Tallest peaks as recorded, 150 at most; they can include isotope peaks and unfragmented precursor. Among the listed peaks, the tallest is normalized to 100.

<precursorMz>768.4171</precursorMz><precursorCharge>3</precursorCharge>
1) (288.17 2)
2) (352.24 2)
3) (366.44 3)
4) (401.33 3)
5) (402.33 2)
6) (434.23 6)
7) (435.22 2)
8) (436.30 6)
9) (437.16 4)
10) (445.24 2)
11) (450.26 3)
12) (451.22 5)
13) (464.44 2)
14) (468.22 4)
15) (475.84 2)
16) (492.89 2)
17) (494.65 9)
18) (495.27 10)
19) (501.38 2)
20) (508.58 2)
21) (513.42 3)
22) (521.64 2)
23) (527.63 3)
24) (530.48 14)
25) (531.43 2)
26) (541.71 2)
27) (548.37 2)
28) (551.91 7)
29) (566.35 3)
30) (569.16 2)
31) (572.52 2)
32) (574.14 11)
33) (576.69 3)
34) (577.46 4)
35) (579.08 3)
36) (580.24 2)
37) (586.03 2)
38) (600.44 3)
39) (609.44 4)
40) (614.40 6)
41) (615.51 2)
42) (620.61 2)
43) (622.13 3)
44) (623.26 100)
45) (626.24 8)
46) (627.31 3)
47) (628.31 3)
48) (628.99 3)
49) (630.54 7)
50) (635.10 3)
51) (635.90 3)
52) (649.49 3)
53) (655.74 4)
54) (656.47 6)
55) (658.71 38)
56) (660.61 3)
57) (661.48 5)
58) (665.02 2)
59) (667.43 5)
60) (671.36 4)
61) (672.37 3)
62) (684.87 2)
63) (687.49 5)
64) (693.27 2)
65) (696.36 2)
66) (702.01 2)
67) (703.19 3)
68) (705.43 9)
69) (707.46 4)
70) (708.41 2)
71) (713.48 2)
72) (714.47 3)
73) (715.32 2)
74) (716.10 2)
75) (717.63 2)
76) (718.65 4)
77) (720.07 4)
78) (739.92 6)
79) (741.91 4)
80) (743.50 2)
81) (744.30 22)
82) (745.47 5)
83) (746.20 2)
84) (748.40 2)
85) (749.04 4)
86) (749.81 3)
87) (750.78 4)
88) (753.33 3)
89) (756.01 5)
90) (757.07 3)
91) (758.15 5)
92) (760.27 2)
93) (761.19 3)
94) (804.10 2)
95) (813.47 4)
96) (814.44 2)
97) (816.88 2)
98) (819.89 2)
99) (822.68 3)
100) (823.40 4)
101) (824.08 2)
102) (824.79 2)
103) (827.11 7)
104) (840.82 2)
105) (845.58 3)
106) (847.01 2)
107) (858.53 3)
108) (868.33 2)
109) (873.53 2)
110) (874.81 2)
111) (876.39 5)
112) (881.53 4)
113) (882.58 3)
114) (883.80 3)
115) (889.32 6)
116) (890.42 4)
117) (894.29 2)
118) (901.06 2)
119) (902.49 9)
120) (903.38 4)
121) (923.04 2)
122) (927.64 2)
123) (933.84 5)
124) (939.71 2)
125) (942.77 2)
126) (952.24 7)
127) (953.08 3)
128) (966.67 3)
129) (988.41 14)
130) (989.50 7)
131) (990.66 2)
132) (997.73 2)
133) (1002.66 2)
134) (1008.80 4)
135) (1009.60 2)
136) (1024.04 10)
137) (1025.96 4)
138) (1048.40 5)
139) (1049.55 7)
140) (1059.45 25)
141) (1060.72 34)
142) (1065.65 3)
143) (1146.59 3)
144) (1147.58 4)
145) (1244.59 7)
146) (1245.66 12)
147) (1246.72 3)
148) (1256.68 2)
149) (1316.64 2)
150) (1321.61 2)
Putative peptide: (tmtpro)-EPVDSGVAPVS(ph)PLGGGVILR
Confidence in the match: 99%
PTMs: a TMTpro tag on the N-terminus and phosphorylation on S11 | Mass error: +1.6 ppm | Intensity explained: 38% | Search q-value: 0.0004 | Protein: 3',5'-cyclic-AMP phosphodiesterase 4C (Pde4c, Q3UEI1) | Residues whose order the peaks leave open: P2-G6, P12-L13, V17-I18, L19-R20
Marked peaks:
288.17	y2
671.36	y7
881.53	y9
1048.40	y10
1147.58	y11
574.14	y11++
1244.59	y12
623.26	y12++
658.71	y13++
434.23	b1
889.32	b6
988.41	b7
494.65	b7++
1059.45	b8
530.48	b8++
902.49	b16++
1049.55	y11-H3PO4
1146.59	y12-H3PO4
435.22	b1 isotope
882.58	y9 isotope
890.42	b6 isotope
989.50	b7 isotope

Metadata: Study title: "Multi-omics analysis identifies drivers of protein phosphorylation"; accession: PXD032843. Taxon: Mus musculus. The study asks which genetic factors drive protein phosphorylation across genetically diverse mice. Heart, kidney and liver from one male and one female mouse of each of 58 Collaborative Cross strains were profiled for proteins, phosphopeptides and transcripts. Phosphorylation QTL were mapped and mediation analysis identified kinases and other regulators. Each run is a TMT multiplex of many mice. Sample details: strain: Collaborative Cross strains (mixed in multiplex); material: kidney; treatment: fasted 6 hours; extract: Fe-NTA phosphopeptide enrichment; multiplexed samples: male and female mice of 58 Collaborative Cross strains plus pooled reference. Digestion of the proteins employed trypsin. Acquired with CID fragmentation. Fragment m/z values are accurate only to about 0.5.